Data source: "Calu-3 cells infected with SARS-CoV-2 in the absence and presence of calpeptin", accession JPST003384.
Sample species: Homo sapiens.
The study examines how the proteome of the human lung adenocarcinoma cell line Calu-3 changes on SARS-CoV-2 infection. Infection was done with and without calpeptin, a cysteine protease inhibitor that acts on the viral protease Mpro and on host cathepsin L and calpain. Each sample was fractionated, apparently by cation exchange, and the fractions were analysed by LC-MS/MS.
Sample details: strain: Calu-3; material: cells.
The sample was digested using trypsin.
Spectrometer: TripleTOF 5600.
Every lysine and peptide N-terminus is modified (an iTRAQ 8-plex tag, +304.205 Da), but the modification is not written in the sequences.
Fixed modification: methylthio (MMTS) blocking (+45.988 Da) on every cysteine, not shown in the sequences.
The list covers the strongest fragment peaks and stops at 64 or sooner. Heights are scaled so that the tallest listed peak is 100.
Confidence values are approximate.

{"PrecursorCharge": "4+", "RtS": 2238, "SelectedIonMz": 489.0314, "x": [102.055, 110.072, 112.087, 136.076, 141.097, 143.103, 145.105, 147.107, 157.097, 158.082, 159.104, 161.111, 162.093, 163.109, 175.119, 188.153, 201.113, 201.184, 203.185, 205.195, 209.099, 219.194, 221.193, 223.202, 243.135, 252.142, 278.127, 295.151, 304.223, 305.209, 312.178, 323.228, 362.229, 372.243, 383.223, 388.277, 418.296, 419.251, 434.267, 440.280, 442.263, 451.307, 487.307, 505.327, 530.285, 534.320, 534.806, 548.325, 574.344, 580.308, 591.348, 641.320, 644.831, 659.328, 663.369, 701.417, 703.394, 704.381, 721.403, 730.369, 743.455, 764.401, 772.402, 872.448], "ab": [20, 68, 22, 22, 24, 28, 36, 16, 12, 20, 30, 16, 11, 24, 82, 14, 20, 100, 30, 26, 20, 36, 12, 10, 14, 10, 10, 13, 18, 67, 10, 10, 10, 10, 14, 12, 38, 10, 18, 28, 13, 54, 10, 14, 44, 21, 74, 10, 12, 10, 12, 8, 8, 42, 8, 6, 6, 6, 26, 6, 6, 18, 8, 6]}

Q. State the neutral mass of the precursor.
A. 1952.096 Da, obtained as 4 × (m/z − 1.00728).

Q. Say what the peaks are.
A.
ion	m/z
imm(E)	102.055
imm(H)	110.072
imm(R-NH3)	112.087
y1	175.119
y2-NH3	295.151
y2	312.178
y4	530.285
b4²⁺	534.806
b5²⁺	591.348
y5-H2O	641.320
y5	659.328
y6	772.402

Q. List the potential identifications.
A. TKDDIIEFAHR
Certainty: 0.99

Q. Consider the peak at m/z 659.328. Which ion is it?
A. m/z 659.328 = y5; the last 5 residues (EFAHR), charge 1+.

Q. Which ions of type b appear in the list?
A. b4 and b5.

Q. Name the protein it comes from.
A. Protein disulfide-isomerase TMX3 (TMX3, Q96JJ7), residues 118 to 128.

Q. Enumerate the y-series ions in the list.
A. y1, y2, y4, y5 and y6.